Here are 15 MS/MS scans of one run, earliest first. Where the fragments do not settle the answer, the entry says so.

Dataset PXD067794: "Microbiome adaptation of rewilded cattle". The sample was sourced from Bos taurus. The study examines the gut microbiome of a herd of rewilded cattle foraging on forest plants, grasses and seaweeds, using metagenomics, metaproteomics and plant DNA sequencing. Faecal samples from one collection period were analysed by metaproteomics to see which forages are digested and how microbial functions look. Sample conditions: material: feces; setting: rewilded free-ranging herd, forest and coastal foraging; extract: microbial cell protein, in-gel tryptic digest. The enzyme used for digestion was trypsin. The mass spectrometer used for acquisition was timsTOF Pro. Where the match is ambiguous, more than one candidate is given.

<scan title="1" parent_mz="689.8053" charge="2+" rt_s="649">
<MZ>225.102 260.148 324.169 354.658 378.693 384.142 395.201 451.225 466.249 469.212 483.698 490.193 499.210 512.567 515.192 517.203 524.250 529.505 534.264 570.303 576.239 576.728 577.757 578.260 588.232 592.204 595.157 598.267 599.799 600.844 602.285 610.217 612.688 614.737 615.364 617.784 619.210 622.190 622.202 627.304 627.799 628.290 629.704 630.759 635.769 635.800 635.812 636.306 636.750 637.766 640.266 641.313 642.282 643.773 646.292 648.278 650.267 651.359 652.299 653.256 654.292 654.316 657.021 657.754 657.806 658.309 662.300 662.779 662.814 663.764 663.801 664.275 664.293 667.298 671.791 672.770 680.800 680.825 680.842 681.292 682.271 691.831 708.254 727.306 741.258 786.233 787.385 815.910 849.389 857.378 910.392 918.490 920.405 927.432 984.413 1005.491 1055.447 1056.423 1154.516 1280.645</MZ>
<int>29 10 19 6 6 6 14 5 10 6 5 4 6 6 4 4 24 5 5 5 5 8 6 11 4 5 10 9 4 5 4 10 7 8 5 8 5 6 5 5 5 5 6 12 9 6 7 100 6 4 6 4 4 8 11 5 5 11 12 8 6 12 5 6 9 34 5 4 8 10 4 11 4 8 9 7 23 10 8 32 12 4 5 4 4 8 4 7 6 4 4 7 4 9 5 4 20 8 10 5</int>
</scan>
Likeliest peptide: SHVAEQEEM[Oxidation]FR
Confidence: 0.99
Chemical formula: C57H87N17O21S
Ions assigned:
681.29  parent-17^2
225.10  b2
524.25  b5
680.80  parent-18^2
1055.45  y8
324.17  b3
395.20  b4
652.30  b6
646.29  y10^2
1154.52  y9
657.81  parent-64^2
598.27  y4
577.76  y9^2
483.70  y7-18^2
984.41  y7
637.77  y10-17^2
727.31  y5
910.39  b8

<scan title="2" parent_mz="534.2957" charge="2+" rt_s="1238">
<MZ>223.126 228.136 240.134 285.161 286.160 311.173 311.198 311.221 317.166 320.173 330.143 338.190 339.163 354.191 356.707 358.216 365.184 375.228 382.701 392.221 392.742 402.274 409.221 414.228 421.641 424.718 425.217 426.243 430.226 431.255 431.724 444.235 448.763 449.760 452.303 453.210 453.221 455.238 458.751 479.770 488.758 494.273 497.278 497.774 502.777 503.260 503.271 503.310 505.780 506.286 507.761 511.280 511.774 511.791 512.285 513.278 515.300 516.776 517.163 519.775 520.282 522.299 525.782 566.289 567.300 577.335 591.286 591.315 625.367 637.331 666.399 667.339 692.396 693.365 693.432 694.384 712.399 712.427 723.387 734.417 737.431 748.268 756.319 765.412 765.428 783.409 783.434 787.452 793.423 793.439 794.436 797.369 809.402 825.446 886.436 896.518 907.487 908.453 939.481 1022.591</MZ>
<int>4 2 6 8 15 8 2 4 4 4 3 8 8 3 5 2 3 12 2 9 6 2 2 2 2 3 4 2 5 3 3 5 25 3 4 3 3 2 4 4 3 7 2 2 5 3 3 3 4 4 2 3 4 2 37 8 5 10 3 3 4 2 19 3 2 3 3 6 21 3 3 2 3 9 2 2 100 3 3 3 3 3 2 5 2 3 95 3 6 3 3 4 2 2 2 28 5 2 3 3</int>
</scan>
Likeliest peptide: GNLASIHS[Formyl]LK
Confidence: 0.85
Chemical formula: C46H78N14O15
Ions assigned:
712.40  y6
783.43  y7
512.29  y4
896.52  y8
448.76  y8^2
625.37  y5
525.78  parent-17^2
375.23  y3
693.37  b7
392.22  y7^2
339.16  b4-17
494.27  y4-18
356.71  y6^2
506.29  y9^2 13C
425.22  b5-18
505.78  y9^2
453.21  int(SIHS[Formyl])
497.77  y9-17^2 13C
694.38  y6-18
228.14  int(NL)
409.22  int(ASIH)
497.28  y9-17^2
765.43  y7-18

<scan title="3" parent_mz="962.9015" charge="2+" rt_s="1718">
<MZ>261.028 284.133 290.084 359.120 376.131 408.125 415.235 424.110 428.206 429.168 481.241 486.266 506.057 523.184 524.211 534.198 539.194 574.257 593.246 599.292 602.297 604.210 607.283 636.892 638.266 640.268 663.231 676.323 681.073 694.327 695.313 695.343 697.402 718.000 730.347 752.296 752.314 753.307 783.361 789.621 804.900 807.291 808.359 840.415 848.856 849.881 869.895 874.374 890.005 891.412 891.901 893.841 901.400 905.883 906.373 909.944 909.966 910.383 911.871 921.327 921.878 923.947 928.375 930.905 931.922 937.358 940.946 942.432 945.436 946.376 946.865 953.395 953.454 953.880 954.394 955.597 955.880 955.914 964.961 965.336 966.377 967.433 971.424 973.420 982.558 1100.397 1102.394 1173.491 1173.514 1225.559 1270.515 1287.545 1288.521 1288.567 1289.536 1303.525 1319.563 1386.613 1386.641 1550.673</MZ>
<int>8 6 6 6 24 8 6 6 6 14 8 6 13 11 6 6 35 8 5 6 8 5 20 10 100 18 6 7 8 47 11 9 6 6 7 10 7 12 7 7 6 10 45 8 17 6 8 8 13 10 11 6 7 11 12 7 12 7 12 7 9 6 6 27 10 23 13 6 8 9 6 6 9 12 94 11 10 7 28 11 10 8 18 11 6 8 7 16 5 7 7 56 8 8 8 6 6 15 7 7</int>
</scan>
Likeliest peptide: NNM[Oxidation]YVNW[Dioxidation]YNSQNMAK
Confidence: 0.90
Chemical formula: C81H117N23O28S2
Ions assigned:
638.27  b5
954.39  parent-17^2
1287.55  y10
539.19  b4
930.91  parent-64^2
376.13  b3
848.86  y13^2
1173.49  y9
1386.61  y11
953.88  parent-18^2
906.37  b7-64
905.88  y14^2
752.30  b6
574.26  y5-17
1270.52  y10-17

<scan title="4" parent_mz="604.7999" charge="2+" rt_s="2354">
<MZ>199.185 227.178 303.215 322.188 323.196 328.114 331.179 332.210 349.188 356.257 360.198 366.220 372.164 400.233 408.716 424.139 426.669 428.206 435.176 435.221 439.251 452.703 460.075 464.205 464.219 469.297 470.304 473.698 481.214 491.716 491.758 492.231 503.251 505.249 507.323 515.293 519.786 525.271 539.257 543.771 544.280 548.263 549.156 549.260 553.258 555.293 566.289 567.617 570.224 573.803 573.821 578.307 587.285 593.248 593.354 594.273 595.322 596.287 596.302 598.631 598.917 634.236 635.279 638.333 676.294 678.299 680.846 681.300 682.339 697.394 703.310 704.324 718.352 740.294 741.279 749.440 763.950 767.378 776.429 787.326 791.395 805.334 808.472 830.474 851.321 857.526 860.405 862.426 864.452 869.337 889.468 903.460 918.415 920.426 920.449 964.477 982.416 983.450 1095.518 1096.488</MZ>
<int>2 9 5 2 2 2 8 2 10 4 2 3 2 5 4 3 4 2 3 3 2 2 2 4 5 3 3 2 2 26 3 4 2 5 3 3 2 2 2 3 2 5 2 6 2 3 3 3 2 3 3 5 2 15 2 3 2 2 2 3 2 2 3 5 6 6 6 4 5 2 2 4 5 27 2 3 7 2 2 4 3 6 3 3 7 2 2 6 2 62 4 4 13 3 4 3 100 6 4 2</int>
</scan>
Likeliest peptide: LLIEM[Oxidation]EDW[Oxidation]K
Confidence: 0.75
Ions assigned:
982.42  y7
869.34  y6
740.29  y5
491.72  y7^2
593.25  y4
349.19  y2
227.18  b2
331.18  y2-18
851.32  y6-18
676.29  y5-64
805.33  y6-64
548.26  y8^2
464.22  y3
1095.52  y8
435.18  y6^2
469.30  b4
596.29  parent-17^2
860.41  b7
539.26  y8-18^2

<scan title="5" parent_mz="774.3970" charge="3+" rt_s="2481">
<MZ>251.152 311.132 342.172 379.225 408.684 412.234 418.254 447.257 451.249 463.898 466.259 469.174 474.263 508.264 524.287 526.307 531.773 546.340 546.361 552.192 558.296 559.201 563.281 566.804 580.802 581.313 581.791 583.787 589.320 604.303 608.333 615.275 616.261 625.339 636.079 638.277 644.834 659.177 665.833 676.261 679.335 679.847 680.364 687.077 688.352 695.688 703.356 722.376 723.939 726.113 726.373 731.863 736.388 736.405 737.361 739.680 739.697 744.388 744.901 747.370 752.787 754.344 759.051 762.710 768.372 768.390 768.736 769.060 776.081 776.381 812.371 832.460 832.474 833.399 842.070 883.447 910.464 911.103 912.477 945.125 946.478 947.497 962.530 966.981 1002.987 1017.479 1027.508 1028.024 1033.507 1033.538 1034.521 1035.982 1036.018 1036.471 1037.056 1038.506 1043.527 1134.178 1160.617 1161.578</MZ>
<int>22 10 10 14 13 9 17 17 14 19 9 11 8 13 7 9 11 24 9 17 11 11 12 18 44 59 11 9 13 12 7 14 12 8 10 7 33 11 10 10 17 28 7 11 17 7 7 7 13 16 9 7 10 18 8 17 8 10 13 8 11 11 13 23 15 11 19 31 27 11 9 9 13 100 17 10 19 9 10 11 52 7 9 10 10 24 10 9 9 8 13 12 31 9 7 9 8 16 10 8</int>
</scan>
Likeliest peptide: HIPVVTQGS[Formyl]NVQSLTQDDGVAK
Confidence: 0.35
Ions assigned:
833.40  y8
946.48  y9
580.80  b11^2
644.83  b12^2
1036.02  y20^2
679.85  b13-17^2
546.34  b5
251.15  b2
768.74  parent-17^3
679.34  b13-18^2
688.35  b13^2
379.23  b7-18^2
408.68  y8-17^2
508.26  y10-18^2
832.47  b8
744.90  b14^2
604.30  y6
768.39  parent-18^3
736.39  b14-17^2
1002.99  b19^2
1027.51  y20-17^2
1160.62  b11
1033.51  y10
1161.58  y11
1043.53  b10-18
947.50  b9

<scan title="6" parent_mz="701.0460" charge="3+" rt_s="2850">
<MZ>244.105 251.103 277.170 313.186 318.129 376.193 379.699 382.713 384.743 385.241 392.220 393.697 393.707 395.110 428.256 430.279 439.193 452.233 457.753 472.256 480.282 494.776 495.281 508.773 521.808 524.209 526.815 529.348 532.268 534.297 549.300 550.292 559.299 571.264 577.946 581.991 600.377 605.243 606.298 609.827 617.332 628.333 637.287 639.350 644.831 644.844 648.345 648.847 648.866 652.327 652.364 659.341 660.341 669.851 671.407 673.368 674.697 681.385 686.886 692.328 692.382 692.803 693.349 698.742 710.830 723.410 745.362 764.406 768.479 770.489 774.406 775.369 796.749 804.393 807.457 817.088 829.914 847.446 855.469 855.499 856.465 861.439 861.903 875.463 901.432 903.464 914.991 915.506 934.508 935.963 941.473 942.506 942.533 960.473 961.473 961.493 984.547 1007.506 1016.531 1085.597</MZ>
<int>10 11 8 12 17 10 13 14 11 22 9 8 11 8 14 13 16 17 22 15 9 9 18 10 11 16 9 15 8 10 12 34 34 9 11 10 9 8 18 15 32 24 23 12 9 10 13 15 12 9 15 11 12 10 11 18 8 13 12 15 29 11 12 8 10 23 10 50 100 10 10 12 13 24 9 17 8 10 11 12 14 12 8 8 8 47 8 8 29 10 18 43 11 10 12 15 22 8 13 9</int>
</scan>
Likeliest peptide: [Carbamidomethyl]-ALKEASM[Oxidation]VITESPAALQLR
Confidence: 0.40
Competing matches: ALK[Carbamidomethyl]EASM[Oxidation]VITESPAALQLR, probability 0.15
Ions assigned, assuming the first:
768.48  y7
903.46  b8
559.30  b10^2
550.29  b10-18^2
804.39  b7
984.55  y9
318.13  int(TES)
452.23  b8^2
529.35  y4
428.26  y8^2
1016.53  b9
855.50  y8
313.19  int(ALQ)
639.35  b6-18
384.74  y7^2
671.41  y6
508.77  b9^2
534.30  y10-18^2
600.38  y5
1085.60  y10
393.70  b7-18^2
875.46  a8

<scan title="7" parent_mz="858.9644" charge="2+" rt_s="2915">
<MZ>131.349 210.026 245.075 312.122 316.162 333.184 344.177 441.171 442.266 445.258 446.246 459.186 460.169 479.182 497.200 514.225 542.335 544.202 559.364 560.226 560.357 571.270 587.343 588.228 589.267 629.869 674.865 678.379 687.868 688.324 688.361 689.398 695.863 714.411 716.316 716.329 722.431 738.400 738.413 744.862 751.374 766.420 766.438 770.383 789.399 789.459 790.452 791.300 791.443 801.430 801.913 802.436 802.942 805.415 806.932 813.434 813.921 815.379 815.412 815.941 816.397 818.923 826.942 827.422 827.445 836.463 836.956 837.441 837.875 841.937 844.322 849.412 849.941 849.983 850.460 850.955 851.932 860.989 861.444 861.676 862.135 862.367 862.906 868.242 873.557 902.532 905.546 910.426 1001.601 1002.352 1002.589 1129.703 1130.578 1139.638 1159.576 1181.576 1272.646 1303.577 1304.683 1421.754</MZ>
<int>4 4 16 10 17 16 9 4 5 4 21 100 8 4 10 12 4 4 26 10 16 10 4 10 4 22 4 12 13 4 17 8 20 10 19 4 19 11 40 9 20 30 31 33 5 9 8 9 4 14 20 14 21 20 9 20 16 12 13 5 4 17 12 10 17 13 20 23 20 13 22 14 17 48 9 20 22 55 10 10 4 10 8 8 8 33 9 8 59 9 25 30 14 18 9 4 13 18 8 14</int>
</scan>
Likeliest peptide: [Carbamidomethyl]-GAGTDEKVLTEIIASR
Confidence: 0.70
Ions assigned:
459.19  b5
1001.60  y9
902.53  y8
1129.70  y10
766.42  y14^2
559.36  y5
629.87  y11^2
716.32  b7
316.16  y3-17
849.94  parent-18^2
333.18  y3
815.38  b8
678.38  y12-18^2
571.27  b11-17^2
588.23  b6
850.46  parent-17^2
789.46  y7
542.34  y5-17
441.17  b5-18
688.32  a7

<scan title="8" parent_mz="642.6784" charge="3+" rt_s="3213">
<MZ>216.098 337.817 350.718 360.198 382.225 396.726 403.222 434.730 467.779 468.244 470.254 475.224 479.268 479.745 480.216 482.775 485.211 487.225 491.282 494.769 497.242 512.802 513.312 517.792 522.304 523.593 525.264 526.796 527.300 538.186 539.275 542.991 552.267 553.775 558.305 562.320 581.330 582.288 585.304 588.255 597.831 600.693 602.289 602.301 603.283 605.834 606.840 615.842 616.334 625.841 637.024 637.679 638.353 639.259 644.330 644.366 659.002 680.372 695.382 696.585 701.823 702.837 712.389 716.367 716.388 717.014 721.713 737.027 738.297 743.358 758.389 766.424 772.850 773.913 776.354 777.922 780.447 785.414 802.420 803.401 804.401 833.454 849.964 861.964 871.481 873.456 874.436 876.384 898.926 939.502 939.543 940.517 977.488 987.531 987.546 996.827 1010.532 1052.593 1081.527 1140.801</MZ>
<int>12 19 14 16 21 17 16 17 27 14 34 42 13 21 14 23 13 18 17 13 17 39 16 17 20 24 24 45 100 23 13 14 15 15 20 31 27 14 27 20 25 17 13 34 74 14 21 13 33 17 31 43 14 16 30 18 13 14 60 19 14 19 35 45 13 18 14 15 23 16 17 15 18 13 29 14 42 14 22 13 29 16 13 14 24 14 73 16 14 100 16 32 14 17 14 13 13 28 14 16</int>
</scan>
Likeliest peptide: ARPQELPFLASIQN[Deamidated]QGR
Confidence: 0.85
Competing matches: ARPQELPFLASIQNQ[Deamidated]GR, probability 0.10
Chemical formula: C84H136N26O26
Ions assigned, assuming the first:
939.50  b8
603.28  y5
874.44  y8
695.38  b6
716.37  y6
526.80  b9^2
475.22  y4
470.25  b8^2
562.32  b10^2
1052.59  b9
987.53  y9
396.73  b7^2
517.79  b9-18^2
360.20  y3
605.83  b11^2
468.24  int(PQEL)
803.40  y7

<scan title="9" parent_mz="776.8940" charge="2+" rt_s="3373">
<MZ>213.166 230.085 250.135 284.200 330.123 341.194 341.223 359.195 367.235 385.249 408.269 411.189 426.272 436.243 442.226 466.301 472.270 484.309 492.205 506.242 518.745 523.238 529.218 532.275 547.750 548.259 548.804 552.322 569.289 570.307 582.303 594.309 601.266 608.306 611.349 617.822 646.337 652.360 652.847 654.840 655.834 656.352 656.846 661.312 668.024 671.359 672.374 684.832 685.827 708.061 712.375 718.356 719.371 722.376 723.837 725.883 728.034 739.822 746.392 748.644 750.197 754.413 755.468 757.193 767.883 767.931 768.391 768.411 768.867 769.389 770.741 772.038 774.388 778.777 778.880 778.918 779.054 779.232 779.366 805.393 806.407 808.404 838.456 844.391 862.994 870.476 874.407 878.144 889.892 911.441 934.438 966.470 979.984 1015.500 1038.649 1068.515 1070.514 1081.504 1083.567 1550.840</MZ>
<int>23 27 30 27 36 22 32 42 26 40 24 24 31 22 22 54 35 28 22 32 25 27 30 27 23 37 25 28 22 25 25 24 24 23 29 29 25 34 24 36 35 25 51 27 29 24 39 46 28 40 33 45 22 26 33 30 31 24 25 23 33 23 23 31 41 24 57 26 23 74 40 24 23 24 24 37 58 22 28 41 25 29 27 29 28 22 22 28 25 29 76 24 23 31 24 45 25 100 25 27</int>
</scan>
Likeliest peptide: IASSLFESGINW[Oxidation]GR
Confidence: 0.70
Ions assigned:
1081.50  y9
934.44  y8
768.39  parent-17^2
684.83  y12^2
718.36  y6
359.20  b4
805.39  y7
767.88  parent-18^2
548.26  y4
472.27  b5

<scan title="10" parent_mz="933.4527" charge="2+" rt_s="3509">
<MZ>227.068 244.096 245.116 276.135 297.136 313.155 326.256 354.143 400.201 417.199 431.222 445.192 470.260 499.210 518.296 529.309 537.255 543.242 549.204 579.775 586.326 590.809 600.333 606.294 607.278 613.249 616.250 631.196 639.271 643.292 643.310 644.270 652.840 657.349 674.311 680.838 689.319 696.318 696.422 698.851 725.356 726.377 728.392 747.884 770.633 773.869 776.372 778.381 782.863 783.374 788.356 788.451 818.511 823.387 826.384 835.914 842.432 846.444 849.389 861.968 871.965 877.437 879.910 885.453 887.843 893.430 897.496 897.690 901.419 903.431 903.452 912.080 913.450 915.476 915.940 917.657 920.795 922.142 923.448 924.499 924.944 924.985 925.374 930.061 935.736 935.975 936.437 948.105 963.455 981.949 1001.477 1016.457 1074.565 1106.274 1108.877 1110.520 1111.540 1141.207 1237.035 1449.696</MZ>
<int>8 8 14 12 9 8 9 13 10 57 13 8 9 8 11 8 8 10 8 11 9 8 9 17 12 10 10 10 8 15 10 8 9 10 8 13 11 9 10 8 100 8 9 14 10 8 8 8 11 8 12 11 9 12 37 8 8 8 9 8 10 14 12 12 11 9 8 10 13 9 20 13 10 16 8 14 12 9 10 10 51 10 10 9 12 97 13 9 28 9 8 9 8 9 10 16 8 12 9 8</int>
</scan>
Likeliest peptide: none found

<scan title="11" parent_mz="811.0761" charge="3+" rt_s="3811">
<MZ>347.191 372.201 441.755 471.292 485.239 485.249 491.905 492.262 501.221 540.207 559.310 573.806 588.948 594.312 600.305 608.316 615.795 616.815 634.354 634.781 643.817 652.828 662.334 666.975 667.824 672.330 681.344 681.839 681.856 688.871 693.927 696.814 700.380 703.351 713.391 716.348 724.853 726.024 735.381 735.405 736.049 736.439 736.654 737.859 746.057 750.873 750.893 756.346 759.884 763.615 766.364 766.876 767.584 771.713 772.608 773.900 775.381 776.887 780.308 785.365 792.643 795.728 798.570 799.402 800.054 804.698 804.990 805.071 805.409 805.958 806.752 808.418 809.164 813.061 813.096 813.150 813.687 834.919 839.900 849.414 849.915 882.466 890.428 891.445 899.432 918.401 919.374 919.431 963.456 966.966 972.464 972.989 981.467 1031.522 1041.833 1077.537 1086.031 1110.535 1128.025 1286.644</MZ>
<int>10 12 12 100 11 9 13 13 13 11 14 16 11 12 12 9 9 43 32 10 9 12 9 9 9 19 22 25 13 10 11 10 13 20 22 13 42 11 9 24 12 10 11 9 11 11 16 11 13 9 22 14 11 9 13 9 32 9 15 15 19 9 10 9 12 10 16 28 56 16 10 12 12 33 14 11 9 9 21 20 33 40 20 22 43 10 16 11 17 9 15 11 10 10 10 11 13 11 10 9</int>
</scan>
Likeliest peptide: SNIRIEN[Deamidated]GFLSESTFTYPLNK
Confidence: 0.75
Ions assigned:
471.29  y4
805.41  parent-17^3
899.43  b16^2
616.82  b11^2
724.85  b13^2
882.47  y7
634.35  y5
775.38  b14^2
805.07  parent-18^3
681.84  b12^2 13C
735.41  y6
681.34  b12^2
766.36  b14-18^2
713.39  b6
839.90  b15-18^2
890.43  b16-18^2
672.33  b12-18^2
972.46  b17-17^2
766.88  b14-17^2
1086.03  b19^2
492.26  y8^2
716.35  b13-17^2
600.31  y10^2
1077.54  b19-17^2
773.90  y13^2
1286.64  y11
643.82  y11^2

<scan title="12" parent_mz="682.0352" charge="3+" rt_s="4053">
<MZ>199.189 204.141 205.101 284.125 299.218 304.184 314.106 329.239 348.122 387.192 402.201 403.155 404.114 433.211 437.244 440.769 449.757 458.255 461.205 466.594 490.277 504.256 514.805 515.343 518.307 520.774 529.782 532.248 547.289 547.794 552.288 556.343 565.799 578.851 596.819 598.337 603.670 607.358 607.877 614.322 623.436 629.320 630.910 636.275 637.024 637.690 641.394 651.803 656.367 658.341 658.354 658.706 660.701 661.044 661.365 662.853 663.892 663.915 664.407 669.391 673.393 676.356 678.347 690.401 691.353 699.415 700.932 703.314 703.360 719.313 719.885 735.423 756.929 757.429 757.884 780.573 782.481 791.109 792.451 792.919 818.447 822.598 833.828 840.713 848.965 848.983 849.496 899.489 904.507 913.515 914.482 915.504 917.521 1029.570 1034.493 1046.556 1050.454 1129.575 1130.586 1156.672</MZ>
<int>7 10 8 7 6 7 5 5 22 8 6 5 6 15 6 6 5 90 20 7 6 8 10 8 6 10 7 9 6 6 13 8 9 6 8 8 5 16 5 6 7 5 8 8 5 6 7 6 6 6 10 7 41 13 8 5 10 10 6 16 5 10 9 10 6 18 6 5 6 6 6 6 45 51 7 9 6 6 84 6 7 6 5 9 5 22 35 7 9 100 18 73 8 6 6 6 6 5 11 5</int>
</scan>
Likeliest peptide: AM[Oxidation]EIADALGKIPQTVLW[Oxidation]R
Confidence: 0.70
Ions assigned:
913.52  y16^2
458.26  y7^2
792.45  y14^2
915.50  y7
757.43  y13^2 13C
756.93  y13^2
660.70  parent-64^3
848.98  y15^2
348.12  b3
461.21  b4
699.42  y12^2
607.36  y10^2
433.21  a4
658.35  y17^3
676.36  parent-17^3
514.81  y8^2
663.89  y11^2
690.40  y5
532.25  b5
904.51  y16-18^2
818.45  y6
284.13  b3-64
490.28  y3
578.85  y9^2
1129.58  b11
1156.67  y9

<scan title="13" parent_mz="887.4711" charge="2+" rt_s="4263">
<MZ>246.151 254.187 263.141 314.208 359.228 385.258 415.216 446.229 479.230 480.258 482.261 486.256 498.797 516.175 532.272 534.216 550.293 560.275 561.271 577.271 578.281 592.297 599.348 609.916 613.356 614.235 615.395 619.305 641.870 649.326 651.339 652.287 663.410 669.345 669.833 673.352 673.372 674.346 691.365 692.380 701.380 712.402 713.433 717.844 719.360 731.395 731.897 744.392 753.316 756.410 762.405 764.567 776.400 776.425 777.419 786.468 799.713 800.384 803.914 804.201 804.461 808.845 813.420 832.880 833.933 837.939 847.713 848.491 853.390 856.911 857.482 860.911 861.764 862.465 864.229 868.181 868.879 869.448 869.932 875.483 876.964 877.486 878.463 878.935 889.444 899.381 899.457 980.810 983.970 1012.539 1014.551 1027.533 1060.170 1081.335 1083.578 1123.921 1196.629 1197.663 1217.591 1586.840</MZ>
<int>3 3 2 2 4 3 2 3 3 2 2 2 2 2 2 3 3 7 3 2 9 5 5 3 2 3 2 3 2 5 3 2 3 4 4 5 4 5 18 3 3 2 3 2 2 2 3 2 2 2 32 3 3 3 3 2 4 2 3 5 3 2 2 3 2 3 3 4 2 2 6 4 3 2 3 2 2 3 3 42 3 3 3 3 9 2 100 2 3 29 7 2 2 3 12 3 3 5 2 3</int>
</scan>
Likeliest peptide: VYDSLLALPQDLQ[Deamidated]AAR
Confidence: 0.95
Chemical formula: C79H128N20O26
Ions assigned:
899.46  y8
875.48  b8
762.41  b7
1012.54  y9
691.37  b6
1083.58  y10
578.28  b5
560.28  b5-18
857.48  b8-18
673.35  b6-18
674.35  y6
446.23  y4
878.46  parent-18^2
837.94  y15^2
263.14  b2
744.39  b7-18
756.41  y14^2
314.21  int(SLL)

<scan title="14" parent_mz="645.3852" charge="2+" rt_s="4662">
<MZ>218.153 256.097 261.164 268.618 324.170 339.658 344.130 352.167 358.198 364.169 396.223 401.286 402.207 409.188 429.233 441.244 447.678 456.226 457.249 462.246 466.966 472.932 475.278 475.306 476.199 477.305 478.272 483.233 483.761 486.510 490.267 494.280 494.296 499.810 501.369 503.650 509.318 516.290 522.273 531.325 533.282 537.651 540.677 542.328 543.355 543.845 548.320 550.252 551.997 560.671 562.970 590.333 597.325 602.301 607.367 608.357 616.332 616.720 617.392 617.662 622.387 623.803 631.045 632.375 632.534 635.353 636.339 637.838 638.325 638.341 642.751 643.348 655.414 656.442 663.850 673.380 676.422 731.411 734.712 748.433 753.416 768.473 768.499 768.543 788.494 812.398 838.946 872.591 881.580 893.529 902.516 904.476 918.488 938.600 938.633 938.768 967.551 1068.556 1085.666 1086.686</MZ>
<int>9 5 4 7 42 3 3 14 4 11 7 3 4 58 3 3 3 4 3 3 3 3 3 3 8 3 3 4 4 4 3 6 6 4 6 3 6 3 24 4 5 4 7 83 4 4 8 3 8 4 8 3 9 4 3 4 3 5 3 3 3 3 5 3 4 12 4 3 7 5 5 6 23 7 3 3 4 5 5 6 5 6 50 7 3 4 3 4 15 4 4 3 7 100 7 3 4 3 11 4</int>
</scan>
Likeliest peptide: [Carbamidomethyl]-FFGILIPQVAK
Confidence: 0.90
Chemical formula: C64H100N14O14
Ions assigned:
938.60  y9
542.33  y5
409.19  b3
768.50  y7
324.17  a2
522.27  b4
655.41  y6
881.58  y8
352.17  b2
635.35  b5
1085.67  y10
218.15  y2
396.22  int(PQVA)
748.43  b6
494.28  a4

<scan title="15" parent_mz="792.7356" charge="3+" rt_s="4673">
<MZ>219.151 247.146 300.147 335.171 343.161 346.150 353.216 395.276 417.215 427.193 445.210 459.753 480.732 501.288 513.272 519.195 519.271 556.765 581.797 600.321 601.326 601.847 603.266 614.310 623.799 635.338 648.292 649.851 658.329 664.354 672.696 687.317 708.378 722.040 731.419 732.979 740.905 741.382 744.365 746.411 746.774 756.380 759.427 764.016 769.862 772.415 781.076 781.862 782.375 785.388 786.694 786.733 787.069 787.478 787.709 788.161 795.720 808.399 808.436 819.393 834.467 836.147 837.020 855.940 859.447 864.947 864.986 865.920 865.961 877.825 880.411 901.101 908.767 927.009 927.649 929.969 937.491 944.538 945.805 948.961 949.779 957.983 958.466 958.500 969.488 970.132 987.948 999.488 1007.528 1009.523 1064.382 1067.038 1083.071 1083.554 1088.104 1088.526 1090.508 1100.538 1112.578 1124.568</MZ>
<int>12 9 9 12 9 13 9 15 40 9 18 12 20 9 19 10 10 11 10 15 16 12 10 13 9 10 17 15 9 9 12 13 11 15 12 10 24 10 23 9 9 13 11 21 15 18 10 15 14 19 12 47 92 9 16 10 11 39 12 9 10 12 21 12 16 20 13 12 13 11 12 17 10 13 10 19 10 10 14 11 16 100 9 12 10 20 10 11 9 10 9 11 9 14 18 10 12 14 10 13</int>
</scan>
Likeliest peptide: no confident match